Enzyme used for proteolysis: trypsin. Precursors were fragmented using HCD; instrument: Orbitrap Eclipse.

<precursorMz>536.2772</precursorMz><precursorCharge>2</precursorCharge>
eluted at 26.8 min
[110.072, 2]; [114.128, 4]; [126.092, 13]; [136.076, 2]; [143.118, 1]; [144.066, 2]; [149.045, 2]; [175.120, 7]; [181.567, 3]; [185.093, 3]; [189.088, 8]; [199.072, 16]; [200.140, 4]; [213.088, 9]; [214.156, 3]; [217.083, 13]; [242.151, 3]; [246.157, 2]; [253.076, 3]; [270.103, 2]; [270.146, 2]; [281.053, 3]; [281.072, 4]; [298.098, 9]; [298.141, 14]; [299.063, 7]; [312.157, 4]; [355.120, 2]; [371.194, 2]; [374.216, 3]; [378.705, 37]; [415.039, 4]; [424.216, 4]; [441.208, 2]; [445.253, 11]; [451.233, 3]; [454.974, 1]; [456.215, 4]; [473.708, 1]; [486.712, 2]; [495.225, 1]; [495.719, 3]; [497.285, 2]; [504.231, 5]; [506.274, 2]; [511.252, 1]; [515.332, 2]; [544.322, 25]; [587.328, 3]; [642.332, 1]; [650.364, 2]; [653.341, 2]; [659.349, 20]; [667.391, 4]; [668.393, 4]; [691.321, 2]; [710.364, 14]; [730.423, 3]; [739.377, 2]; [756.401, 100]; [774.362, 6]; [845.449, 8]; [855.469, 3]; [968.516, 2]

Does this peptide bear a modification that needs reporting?
No.

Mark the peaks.
y1 +R = 175.120; y2 +A = 246.157; y3 +Q = 374.216; y4 +A = 445.253; y5 +V = 544.322; y6 +D = 659.349; y7 +P = 756.401; y7(2+) = 378.705; y8 +V = 855.469; b2 +DT = 217.083; y7-NH3 = 739.377; b2-H2O = 199.072; b3-H2O = 298.141; a2 = 189.088; int. PD-CO = 185.093; int. PD = 213.088; int. VPD = 312.157; int. PDVAQ = 511.252

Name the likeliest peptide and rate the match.
DTVPDVAQAR (confident, 99%)

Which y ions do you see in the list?
y1, y2, y3, y4, y5, y6, y7 and y8.